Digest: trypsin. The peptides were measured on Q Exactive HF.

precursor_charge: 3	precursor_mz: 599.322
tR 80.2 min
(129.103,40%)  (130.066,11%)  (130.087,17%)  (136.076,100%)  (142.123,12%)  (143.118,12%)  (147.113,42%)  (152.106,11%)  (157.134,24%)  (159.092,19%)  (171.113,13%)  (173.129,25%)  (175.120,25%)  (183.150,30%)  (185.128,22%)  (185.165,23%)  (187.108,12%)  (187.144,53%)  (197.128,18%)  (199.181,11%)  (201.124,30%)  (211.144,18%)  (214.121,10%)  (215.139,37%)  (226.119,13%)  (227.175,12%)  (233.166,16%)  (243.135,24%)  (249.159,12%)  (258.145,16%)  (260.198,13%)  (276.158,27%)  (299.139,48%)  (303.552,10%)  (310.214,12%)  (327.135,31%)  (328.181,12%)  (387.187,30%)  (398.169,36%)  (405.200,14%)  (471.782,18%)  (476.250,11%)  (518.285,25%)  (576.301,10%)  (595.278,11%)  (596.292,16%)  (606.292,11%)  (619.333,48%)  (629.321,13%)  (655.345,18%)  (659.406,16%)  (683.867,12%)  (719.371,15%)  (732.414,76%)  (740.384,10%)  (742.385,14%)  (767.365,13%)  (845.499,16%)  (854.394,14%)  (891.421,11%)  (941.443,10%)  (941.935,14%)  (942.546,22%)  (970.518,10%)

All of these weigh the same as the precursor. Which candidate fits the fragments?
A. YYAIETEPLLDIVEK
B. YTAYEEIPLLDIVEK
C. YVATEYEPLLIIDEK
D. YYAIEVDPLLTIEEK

Answer: D

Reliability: fairly confident, 90%
What each peak is: {"y1-H2O": 129.103, "y2-NH3^2": 130.066, "y1-NH3": 130.087, "Imm-Y": 136.076, "y1": 147.113, "int(AI-CO)": 157.134, "int(PL-CO)": 183.150, "int(AI)": 185.128, "int(LT-CO)": 187.144, "int(LT-H2O)": 197.128, "int(LL-CO)": 199.181, "int(PL)": 211.144, "int(LT)": 215.139, "int(LL)": 227.175, "int(IE)": 243.135, "y2-H2O": 258.145, "y2": 276.158, "a2": 299.139, "b2": 327.135, "y3-H2O": 387.187, "b3": 398.169, "y3": 405.200, "y8^2": 471.782, "y4": 518.285, "y5": 619.333, "y6": 732.414, "y7": 845.499, "b7": 854.394, "y8": 942.546}